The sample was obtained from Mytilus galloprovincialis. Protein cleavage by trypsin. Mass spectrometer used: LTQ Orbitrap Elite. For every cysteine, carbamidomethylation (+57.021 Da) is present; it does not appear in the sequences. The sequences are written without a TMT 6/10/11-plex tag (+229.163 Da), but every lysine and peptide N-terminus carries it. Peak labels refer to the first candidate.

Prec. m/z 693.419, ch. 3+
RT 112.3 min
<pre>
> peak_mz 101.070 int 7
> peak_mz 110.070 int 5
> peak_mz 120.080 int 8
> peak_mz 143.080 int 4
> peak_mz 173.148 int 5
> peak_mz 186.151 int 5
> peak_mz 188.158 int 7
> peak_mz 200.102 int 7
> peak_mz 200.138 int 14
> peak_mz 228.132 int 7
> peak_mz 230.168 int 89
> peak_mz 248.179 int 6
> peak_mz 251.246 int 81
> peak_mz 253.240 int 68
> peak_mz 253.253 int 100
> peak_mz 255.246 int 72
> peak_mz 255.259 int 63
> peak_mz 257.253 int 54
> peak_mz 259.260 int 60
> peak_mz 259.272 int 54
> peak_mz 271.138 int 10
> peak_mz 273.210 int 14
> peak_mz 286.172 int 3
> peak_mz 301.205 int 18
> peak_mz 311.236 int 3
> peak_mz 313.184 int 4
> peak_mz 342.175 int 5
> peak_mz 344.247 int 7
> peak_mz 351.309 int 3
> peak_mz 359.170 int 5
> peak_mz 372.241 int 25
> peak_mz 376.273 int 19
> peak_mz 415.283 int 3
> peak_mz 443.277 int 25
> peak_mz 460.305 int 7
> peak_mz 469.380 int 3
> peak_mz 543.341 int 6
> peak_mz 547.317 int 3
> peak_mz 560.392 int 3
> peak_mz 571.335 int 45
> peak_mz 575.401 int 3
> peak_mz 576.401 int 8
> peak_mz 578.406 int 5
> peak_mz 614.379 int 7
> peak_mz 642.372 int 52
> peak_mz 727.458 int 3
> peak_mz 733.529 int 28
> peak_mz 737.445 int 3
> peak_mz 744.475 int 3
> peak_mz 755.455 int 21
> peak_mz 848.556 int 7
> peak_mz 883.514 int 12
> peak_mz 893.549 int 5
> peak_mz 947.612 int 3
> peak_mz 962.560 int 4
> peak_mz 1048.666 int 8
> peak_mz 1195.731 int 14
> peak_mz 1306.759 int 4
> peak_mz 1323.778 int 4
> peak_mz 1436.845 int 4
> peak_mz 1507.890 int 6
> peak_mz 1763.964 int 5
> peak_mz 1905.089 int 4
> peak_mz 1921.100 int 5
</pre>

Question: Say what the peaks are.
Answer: 376.273 -> y1 +K; 733.529 -> y2 +K; 848.556 -> y3 +D; 947.612 -> y4 +V; 1048.666 -> y5 +T; 1195.731 -> y6 +F; 301.205 -> b1 +A; 372.241 -> b2 +A; 443.277 -> b3 +A; 571.335 -> b4 +Q; 642.372 -> b5 +A; 755.455 -> b6 +I; 883.514 -> b7 +Q; 1306.759 -> y7-NH3; 737.445 -> b6-H2O; 273.210 -> a1; 344.247 -> a2; 415.283 -> a3; 543.341 -> a4; 614.379 -> a5; 727.458 -> a6; 271.138 -> int AAQ; 313.184 -> int QAI; 342.175 -> int AAQA; 101.070 -> Q immonium; 120.080 -> F immonium; 230.168 -> whole tag

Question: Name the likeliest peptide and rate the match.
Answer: AAAQAIQFTVDKK [0.99]

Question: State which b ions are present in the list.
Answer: b1, b2, b3, b4, b5, b6 and b7.

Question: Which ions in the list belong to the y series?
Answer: y1, y2, y3, y4, y5 and y6.

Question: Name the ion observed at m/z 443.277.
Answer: Identity of m/z 443.277: b3 - the first 3 residues (AAA), charge 1+.